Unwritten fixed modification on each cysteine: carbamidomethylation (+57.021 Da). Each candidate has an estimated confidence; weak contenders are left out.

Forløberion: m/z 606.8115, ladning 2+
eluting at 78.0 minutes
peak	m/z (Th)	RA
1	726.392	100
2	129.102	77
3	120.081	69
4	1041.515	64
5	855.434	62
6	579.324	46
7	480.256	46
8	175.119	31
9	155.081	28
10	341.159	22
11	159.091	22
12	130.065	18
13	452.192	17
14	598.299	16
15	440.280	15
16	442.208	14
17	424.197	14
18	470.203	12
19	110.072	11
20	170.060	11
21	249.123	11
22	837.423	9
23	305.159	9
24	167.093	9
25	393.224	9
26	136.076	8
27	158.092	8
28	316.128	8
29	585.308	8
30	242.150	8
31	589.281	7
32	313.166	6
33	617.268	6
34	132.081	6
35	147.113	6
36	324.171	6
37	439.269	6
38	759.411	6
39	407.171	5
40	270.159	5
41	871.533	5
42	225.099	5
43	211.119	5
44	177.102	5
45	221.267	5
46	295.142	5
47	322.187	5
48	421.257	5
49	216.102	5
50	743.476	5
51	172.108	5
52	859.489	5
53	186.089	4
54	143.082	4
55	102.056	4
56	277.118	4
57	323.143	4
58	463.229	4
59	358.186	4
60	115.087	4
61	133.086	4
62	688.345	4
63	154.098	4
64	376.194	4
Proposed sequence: [+43.0058]-KWEFVSAFR (high)
Calculated mass: 1211.6087 Da | Precursor error: -0.2 ppm | Matched intensity: 61% | Species: Homo sapiens | Neutral mass: 1211.608 Da
Peak annotations: 726.392: y6, 120.081: imm(F), 1041.515: y8, 855.434: y7, 579.324: y5, 480.256: y4, 175.119: y1, 341.159: b2-NH3, 159.091: imm(W), 598.299: parent-NH3 2+, 470.203: b3-NH3, 249.123: EF-CO internal, 837.423: y7-H2O, 305.159: y2-NH3, 393.224: y3, 158.092: y1-NH3, 316.128: WE internal, 617.268: b4-NH3, 322.187: y2, 172.108: b1, 102.056: imm(E), 277.118: EF internal, 463.229: y4-NH3, 358.186: b2, 376.194: y3-NH3

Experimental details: Derived from Homo sapiens. Conditions of this sample: material: liver tissue; method: LC-MS/MS, Q Exactive HF. The proteins underwent trypsin digestion. How were the ions fragmented? By HCD.